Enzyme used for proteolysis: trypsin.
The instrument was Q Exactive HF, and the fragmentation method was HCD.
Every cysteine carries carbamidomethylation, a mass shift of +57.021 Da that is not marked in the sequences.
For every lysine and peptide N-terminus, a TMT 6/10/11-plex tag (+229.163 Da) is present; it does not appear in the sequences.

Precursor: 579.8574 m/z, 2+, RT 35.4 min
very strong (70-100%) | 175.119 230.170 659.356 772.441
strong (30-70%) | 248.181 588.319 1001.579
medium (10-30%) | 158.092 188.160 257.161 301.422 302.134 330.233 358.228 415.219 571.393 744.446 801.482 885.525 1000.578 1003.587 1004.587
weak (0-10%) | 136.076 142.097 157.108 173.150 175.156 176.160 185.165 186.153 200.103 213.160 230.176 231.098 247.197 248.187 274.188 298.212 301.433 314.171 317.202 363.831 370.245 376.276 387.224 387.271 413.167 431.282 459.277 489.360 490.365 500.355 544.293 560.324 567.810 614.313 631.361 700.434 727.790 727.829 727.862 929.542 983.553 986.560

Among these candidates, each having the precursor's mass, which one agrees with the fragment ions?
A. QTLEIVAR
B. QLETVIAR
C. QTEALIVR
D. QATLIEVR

QTEALIVR, choice C. The b and y ion matches total 5 for A, 3 for B, 13 for C and 5 for D.

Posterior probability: 0.99
Fragment assignments: y1-H2O = 157.108, y1-NH3 = 158.092, y1 = 175.119, internal IV-CO = 185.165, internal IV = 213.160, intact tag = 230.170, internal TE = 231.098, y2-NH3 = 257.161, y2 = 274.188, internal ALI = 298.212, internal TEA = 302.134, internal EAL = 314.171, a1 = 330.233, b1 = 358.228, y3-NH3 = 370.245, y3 = 387.271, internal TEAL = 415.219, a2 = 431.282, b2 = 459.277, y4 = 500.355, a3 = 560.324, y5 = 571.393, b3 = 588.319, a4 = 631.361, b4 = 659.356, y6 = 700.434, a5 = 744.446, b5 = 772.441, y7 = 801.482, b6 = 885.525